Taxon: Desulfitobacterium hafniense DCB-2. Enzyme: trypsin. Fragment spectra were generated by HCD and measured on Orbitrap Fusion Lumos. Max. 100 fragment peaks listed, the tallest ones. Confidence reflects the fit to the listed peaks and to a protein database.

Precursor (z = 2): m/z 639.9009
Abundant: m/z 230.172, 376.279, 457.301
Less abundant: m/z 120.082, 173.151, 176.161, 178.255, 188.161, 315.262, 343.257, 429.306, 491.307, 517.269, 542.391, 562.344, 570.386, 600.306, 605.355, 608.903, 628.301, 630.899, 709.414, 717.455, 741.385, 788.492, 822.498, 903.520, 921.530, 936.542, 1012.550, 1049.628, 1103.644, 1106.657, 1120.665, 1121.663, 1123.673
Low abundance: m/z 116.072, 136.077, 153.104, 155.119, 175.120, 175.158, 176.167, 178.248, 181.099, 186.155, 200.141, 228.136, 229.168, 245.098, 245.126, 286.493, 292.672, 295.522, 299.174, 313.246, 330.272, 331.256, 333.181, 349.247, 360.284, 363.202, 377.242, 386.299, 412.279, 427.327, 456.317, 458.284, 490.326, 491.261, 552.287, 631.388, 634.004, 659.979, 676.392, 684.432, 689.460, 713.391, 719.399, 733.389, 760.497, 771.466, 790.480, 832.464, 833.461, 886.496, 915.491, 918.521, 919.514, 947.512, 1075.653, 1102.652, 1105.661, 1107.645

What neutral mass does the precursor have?
In daltons, 1277.787, from (m/z − 1.00728) × 2.

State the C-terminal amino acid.
It is lysine (K).

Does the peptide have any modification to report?
Yes. The peptide carries the following: a TMT 6/10/11-plex tag on the N-terminus and a TMT 6/10/11-plex tag on K7.

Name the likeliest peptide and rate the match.
[TMT6plex]-LNLFADK[TMT6plex], confident

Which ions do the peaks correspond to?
[(120.082, "imm(F)"), (200.141, "internal NL-CO"), (228.136, "internal NL"), (230.172, "tag ion"), (315.262, "a1"), (343.257, "b1"), (376.279, "y1"), (429.306, "a2"), (457.301, "b2"), (491.307, "y2"), (542.391, "a3"), (562.344, "y3"), (570.386, "b3"), (630.899, "p-H2O++"), (631.388, "p-NH3++"), (689.460, "a4"), (709.414, "y4"), (717.455, "b4"), (760.497, "a5"), (771.466, "b5-NH3"), (788.492, "b5"), (822.498, "y5"), (886.496, "b6-NH3"), (903.520, "b6"), (919.514, "y6-NH3"), (936.542, "y6")]